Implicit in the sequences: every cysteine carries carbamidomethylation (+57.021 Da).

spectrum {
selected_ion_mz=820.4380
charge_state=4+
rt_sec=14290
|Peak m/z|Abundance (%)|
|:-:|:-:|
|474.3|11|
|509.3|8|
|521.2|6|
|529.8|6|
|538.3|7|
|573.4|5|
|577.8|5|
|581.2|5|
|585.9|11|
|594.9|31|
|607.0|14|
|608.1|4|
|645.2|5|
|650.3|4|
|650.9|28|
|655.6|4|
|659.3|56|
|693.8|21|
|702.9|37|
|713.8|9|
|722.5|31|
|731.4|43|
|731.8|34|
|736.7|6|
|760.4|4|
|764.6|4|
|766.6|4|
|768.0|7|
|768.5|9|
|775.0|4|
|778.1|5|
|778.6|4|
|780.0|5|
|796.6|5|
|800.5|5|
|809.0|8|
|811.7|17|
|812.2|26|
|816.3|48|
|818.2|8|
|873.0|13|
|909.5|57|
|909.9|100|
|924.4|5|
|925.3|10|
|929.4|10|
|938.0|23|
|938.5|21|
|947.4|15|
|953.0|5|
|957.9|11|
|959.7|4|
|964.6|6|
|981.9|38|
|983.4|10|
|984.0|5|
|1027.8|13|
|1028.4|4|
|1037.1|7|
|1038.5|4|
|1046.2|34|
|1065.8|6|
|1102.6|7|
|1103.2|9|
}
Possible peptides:
1. AKHATPLLDQLESGPWPSFVSDLKQEAASR 90%
Modified residues: none; Theoretical neutral mass: 3277.6731 Da; Mass error: +15.2 ppm; Explained intensity: 46%; Cleavages seen: 11 of 29; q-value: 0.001; Residues the ladder does not order: A1-A4, P6-D9, P17-F19, V20-R30
Fragment matches:
m/z 474.3: b9++
m/z 509.3: b5
m/z 594.9: b11++
m/z 607.0: y16+++
m/z 659.3: b12++
m/z 702.9: b13++
m/z 731.4: b14++
m/z 780.0: b15++
m/z 873.0: b16++
m/z 909.9: y16++
m/z 938.0: y17++
m/z 947.4: b9
m/z 957.9: y26+++
m/z 981.9: y18++ or y27+++
m/z 1038.5: b19++
m/z 1046.2: y19++
m/z 1102.6: y20++

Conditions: The material is from Desulfosarcina variabilis str. Montpellier. Sample details: strain: 3be13; material: cell pellet. The proteins were cleaved with trypsin. Instrument of acquisition: Bruker Daltonics amaZon series. Fragments were measured at unit resolution, so match them within 0.5 m/z.